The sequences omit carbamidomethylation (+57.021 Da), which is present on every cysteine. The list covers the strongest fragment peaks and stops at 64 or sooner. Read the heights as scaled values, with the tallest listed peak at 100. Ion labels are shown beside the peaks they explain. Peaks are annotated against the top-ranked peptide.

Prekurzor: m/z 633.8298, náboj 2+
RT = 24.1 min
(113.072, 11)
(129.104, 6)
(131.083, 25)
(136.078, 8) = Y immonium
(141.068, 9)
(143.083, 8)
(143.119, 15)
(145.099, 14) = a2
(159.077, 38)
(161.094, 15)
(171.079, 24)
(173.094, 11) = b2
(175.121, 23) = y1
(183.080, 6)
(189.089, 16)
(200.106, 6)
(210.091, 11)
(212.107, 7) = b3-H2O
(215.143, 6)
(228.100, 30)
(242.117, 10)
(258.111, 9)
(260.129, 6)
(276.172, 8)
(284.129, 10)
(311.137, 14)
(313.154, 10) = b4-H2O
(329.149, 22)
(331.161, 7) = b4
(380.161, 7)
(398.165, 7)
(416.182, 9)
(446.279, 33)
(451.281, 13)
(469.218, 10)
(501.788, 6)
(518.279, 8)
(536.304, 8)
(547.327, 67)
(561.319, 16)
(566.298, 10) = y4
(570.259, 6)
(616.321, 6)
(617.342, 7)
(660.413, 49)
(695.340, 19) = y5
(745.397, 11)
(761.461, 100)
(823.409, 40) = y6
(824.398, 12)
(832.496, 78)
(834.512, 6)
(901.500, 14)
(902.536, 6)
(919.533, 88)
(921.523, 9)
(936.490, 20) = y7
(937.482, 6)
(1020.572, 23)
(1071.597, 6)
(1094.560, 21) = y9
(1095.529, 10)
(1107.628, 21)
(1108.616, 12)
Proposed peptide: ATGTIQEDYLR
Confidence: 0.99
Elemental formula: C54H87N15O20; Precursor mass error: +15.7 ppm; Explained intensity: 16%; Bonds covered: 6 of 10; Observed mass: 1265.645 Da; Peptide ends: one end was not made by the enzyme

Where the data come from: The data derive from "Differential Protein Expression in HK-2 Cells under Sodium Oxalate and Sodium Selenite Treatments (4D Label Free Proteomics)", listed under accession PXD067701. Taxon: Homo sapiens. The sample: strain: HK-2; material: cells. The enzyme used for digestion was trypsin. Run on Q Exactive, fragmented with HCD.